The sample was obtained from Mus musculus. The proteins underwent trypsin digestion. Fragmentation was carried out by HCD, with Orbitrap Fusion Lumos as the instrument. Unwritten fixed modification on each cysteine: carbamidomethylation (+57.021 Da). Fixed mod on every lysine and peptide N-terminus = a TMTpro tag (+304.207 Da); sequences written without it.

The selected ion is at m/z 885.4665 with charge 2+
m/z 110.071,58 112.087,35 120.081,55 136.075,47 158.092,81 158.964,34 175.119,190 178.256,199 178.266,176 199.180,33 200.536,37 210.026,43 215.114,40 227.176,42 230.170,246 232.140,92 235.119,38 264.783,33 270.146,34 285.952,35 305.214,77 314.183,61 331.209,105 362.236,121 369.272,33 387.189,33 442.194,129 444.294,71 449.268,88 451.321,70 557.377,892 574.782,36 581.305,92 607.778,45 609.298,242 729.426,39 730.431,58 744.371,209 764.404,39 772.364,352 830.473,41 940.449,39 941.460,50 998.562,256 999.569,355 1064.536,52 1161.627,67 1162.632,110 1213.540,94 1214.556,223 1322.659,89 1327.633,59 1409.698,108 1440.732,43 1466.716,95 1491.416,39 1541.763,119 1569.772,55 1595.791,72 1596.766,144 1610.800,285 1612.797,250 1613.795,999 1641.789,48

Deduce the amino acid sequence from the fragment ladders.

The uncharged mass of the precursor at m/z 885.4665 (2+) is 1768.918 Da.

Series: y; read from: C-terminus; start: water plus a proton (19.018):
y1 175.119: +156.101 = R
y2 232.140: +57.021 = G
y3 331.209: +99.069 = V
y4 444.294: +113.085 = L/I
y5 557.377: +113.083 = L/I
y7 729.426: +172.049 = a gap that may be D + G (this step gives no order)
y8 830.473: +101.047 = T
y10 998.562: +168.089 = a gap that may be A + P (this step gives no order)
y11 1161.627: +163.065 = Y
How far from the last y ion to MH+? 608.30 = a stretch that the mass alone does not identify

The b-ion series, read from the N-terminus, with a start of 1.007 (one proton):
b1 362.236: +361.229 = G with the terminal +304.21
b2 449.268: +87.032 = S
b3 609.298: +160.030 = C(+57.02)
b4 772.364: +163.066 = Y
b6 940.449: +168.085 = a gap that may be A + P (this step gives no order)
b 1213.540: +273.091 = a stretch that the mass alone does not identify

Sequence with mass gaps: GSCY[168.085]T[172.049]LLVGR. Each L may be isoleucine.

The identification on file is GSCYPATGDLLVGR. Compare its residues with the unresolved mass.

PA accounts for the 168.085 gap (calc. 168.090).
GD accounts for the 172.049 gap (calc. 172.048).
The whole peptide comes to 1768.910 Da, against 1768.918 measured.

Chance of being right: 99%
Peak identities:
  557.377 y_5
  772.364 b_4
  998.562 y_10
  609.298 b_3
  744.371 a_4
  175.119 y_1
  442.194 int. PATGD
  362.236 b_1
  331.209 y_3
  1213.540 b_9
  581.305 a_3
  232.140 y_2
  449.268 b_2
  158.092 y_1-NH3
  305.214 cleaved tag
  444.294 y_4
  1161.627 y_11
  314.183 y_3-NH3
  136.075 imm Y
  830.473 y_8
  215.114 y_2-NH3
  940.449 b_6
  729.426 y_7
  112.087 imm R-NH3
  270.146 int. PAT
  387.189 int. TGDL